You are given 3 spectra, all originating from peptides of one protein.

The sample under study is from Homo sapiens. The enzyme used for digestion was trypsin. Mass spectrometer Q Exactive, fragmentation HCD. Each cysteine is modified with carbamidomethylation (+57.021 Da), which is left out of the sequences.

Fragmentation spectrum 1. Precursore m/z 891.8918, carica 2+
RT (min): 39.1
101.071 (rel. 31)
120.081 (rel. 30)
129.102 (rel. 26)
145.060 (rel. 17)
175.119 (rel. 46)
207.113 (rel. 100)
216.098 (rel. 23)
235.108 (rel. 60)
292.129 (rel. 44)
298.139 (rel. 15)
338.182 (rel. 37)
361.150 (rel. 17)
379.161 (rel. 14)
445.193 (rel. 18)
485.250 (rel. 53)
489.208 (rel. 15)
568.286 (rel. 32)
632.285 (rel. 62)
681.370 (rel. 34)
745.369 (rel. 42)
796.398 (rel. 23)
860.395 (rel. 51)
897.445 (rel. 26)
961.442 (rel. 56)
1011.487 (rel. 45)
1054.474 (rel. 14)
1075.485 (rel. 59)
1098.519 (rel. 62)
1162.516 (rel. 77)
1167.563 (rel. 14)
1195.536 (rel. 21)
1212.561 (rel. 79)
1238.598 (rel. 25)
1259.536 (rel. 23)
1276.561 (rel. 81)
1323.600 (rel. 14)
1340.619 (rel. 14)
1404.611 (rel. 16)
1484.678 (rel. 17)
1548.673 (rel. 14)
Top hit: SFGSQNSNTDIM[Oxidation]FYR
Match probability: 0.99
Interpreted peaks:
101.07 imm(Q)
120.08 imm(F)
145.06 internal GS
175.12 y1
207.11 a2
216.10 internal SQ
235.11 b2
292.13 b3
338.18 y2
361.15 b4-H2O
379.16 b4
485.25 y3
489.21 b5-H2O
568.29 y4-CH4SO
632.29 y4
681.37 y5-CH4SO
745.37 y5
796.40 y6-CH4SO
860.40 y6
897.45 y7-CH4SO
961.44 y7
1011.49 y8-CH4SO
1075.49 y8
1098.52 y9-CH4SO
1162.52 y9
1212.56 y10-CH4SO
1259.54 y10-NH3
1276.56 y10
1340.62 y11-CH4SO
1404.61 y11
1484.68 y13-CH4SO
1548.67 y13

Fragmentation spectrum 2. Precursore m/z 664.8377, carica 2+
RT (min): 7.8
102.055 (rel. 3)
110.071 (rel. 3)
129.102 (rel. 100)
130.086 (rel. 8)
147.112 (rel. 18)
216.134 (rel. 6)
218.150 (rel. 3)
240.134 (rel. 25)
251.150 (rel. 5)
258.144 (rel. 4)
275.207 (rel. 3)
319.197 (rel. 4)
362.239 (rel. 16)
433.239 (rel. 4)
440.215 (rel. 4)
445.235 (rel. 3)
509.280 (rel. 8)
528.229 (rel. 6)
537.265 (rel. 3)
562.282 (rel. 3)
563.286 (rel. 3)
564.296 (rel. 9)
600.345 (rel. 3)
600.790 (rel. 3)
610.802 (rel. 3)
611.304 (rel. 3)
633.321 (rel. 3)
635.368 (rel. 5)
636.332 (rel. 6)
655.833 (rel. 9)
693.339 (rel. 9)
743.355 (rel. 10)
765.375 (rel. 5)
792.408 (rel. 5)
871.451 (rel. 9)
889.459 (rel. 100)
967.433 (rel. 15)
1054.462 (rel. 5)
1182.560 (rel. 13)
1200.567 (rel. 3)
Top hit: [Gln->pyro-Glu]-QAEKPVESDSKK
Match probability: 0.99
Interpreted peaks:
102.06 imm(E)
129.10 y1-H2O
130.09 y1-NH3
147.11 y1
216.13 internal SK
240.13 internal EK-H2O
258.14 internal EK
275.21 y2
362.24 y3
440.22 b4
445.24 y8++
509.28 y9++
528.23 internal PVESD
537.27 b5
564.30 y5
636.33 b6
655.83 p-H2O++
693.34 y6
765.38 b7
792.41 y7
871.45 y8-H2O
889.46 y8
967.43 b9
1054.46 b10
1182.56 b11

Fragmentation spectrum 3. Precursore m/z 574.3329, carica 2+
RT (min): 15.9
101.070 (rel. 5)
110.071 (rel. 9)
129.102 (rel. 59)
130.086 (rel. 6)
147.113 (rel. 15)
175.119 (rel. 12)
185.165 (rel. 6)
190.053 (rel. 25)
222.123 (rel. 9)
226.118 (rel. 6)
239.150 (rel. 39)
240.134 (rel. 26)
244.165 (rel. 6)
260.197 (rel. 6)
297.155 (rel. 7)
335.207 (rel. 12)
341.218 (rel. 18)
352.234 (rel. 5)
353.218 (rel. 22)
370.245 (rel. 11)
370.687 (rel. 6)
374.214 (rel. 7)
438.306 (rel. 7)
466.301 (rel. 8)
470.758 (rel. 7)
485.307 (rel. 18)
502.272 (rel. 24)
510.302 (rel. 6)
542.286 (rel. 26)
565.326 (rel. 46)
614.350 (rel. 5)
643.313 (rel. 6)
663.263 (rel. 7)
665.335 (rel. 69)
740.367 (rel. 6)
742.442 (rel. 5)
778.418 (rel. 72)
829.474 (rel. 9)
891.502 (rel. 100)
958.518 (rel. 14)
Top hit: QKLLYQQAR
Match probability: 0.99
Interpreted peaks:
101.07 a1
175.12 y1
239.15 b2-H2O
240.13 b2-NH3
352.23 b3-H2O
353.22 b3-NH3
370.25 b3
374.21 y3
466.30 b4-NH3
502.27 y4
510.30 y8++
565.33 p-H2O++
665.34 y5
778.42 y6
891.50 y7

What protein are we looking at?
Ryanodine receptor 2 (RYR2, Q92736).